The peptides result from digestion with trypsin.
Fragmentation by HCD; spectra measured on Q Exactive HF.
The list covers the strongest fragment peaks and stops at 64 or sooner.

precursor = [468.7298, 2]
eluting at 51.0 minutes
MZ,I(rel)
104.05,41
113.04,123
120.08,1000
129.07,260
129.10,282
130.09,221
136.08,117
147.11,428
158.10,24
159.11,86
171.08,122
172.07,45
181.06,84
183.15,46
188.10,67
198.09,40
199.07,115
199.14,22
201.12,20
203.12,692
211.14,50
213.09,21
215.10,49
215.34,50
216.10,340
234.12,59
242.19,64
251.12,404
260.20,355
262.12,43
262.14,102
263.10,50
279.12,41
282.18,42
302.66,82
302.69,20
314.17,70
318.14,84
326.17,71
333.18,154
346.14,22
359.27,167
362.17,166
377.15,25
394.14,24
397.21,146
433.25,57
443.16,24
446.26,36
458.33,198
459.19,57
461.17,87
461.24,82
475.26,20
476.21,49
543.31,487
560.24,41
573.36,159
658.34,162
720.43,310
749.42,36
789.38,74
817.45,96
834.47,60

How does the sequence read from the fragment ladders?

From precursor m/z 468.7298 and charge 2+, the neutral mass comes to 935.445 Da.

y ladder from the C-terminus, baseline water + proton = 19.018:
y1 147.11: +128.09 = K
y2 262.14: +115.03 = D
y3 333.18: +71.04 = A
y4 446.26: +113.08 = L/I
y5 543.31: +97.05 = P
y6 658.34: +115.03 = D
y7 789.38: +131.04 = M
From the final y ion to the whole peptide (MH+): 147.07 = F

b series (read from the N-terminus; start 1.007, a proton):
b2 279.12: +278.11 = a mass that would fit F + M
b3 394.14: +115.02 = D

With a calculated mass of 935.442 Da, FMDPLADK is the matched peptide. The masses do not tell L from I, so that choice is not read from the ladders.

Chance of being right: 0.99
Annotation: 120.08 (imm. F) | 543.31 (y5) | 147.11 (y1) | 251.12 (a2) | 129.10 (y1-18) | 130.09 (y1-17) | 658.34 (y6) | 333.18 (y3) | 397.21 (internal DPLA) | 262.14 (y2) | 789.38 (y7) | 326.17 (internal DPL) | 282.18 (internal PLA) | 104.05 (imm. M) | 279.12 (b2) | 446.26 (y4) | 394.14 (b3)